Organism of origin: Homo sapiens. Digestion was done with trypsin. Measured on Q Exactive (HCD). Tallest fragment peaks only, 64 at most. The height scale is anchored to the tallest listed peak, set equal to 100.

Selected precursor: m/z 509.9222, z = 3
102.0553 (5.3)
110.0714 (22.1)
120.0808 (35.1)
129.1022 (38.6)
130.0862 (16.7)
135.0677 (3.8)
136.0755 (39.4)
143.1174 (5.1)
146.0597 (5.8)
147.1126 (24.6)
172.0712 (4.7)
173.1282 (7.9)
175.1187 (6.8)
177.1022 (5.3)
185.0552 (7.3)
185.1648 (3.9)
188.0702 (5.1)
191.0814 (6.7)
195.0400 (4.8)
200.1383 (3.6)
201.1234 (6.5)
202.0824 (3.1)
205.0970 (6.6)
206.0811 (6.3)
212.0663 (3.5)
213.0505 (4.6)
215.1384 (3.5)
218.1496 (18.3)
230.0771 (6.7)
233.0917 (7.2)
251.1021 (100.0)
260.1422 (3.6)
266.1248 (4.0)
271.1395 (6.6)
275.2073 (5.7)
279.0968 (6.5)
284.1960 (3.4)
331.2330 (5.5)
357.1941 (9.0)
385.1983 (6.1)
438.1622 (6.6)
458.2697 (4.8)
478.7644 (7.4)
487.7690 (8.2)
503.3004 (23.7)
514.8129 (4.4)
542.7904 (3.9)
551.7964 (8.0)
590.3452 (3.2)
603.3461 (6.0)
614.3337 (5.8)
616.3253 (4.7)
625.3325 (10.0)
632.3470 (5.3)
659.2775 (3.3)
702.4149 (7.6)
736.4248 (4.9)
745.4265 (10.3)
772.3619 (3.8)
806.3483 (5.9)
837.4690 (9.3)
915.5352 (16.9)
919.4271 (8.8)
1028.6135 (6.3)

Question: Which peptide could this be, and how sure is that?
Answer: DYFGAHTYELLAK - 90% or KASDDLEHENNKK - 5%
Different peptides fit this precursor.

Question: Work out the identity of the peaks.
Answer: 147.1126 y1 | 218.1496 y2 | 331.2330 y3 | 736.4248 y6 | 837.4690 y7 | 487.7690 y8(2+) | 551.7964 y10(2+) | 625.3325 y11(2+) | 279.0968 b2 | 129.1022 y1-18 | 130.0862 y1-17 | 200.1383 y2-18 | 201.1234 y2-17 | 478.7644 y8-18(2+) | 542.7904 y10-18(2+) | 616.3253 y11-18(2+) | 251.1021 a2 | 177.1022 int. FG-28 | 205.0970 int. FG | 266.1248 int. GAH | 102.0553 imm E | 110.0714 imm H | 120.0808 imm F | 136.0755 imm Y
Probably mixed in: DNNGVIGLLEPMKK [z=3] - 230.0771 b2 | 275.2073 y2 | 503.3004 y4 | 632.3470 y5 | 745.4265 y6 | 915.5352 y8 | 1028.6135 y9